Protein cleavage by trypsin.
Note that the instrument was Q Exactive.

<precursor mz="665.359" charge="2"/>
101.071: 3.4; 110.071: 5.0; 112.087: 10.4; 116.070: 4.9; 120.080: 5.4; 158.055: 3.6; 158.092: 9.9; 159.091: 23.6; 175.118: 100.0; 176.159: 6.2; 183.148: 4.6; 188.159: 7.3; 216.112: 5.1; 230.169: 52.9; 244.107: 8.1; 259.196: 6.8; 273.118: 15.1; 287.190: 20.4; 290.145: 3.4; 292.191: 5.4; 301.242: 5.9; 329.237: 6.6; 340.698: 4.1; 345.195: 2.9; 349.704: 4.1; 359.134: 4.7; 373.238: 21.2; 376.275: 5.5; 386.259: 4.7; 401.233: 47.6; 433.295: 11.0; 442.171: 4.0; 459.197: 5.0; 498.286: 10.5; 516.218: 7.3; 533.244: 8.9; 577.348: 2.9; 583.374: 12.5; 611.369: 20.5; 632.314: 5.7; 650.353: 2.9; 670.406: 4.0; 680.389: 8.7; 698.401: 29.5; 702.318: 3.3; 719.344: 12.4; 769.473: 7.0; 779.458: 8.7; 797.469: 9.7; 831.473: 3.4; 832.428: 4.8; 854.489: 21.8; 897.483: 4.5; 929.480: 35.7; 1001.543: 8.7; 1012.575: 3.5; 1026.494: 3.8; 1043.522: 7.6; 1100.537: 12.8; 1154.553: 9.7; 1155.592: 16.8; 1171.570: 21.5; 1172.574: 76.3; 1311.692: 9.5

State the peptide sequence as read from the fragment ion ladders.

The precursor, m/z 665.359 with charge state 2+, has neutral mass 1328.703 Da.

y ladder, read from the C-terminal end, beginning with water plus a proton (19.018):
y1 175.118: +156.100 = R
y2 290.145: +115.027 = D
y4 533.244: +243.099 = tentatively D + Q, or E + N, or G + W, order unknown
y5 632.314: +99.070 = V
y6 719.344: +87.030 = S
y7 832.428: +113.084 = L/I
y8 929.480: +97.052 = P
y9 1043.522: +114.042 = N
From the final y ion to the full peptide (MH+): 286.19 = G with the terminal +229.16

b ladder from the N-terminus, baseline proton = 1.007:
b1 287.190: +286.183 = G with the terminal +229.16
b2 401.233: +114.043 = N
b3 498.286: +97.053 = P
b4 611.369: +113.083 = L/I
b5 698.401: +87.032 = S
b6 797.469: +99.068 = V
b7 854.489: +57.020 = G
b9 1155.592: +301.103 = tentatively D + W, order unknown
From the last b ion up to MH+ less water: 156.11 = R

Joining the ladders at b 854.489 and y 290.145: 186.08 = W

Answer: the peptide is [+229.1629]-GNPISVGWDR, with calculated mass 1328.704 Da. The mass differences alone cannot distinguish L from I.

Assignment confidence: confident
Fragment assignments:
175.118 → y1
290.145 → y2
533.244 → y4
632.314 → y5
719.344 → y6
832.428 → y7
929.480 → y8
1043.522 → y9
287.190 → b1
401.233 → b2
498.286 → b3
611.369 → b4
698.401 → b5
797.469 → b6
854.489 → b7
1155.592 → b9
158.092 → y1-NH3
273.118 → y2-NH3
459.197 → y3-NH3
516.218 → y4-NH3
702.318 → y6-NH3
1026.494 → y9-NH3
680.389 → b5-H2O
779.458 → b6-H2O
259.196 → a1
373.238 → a2
583.374 → a4
670.406 → a5
769.473 → a6
216.112 → internal-GW-CO
244.107 → internal-GW
359.134 → internal-GWD
112.087 → immonium R-NH3
159.091 → immonium W
230.169 → intact tag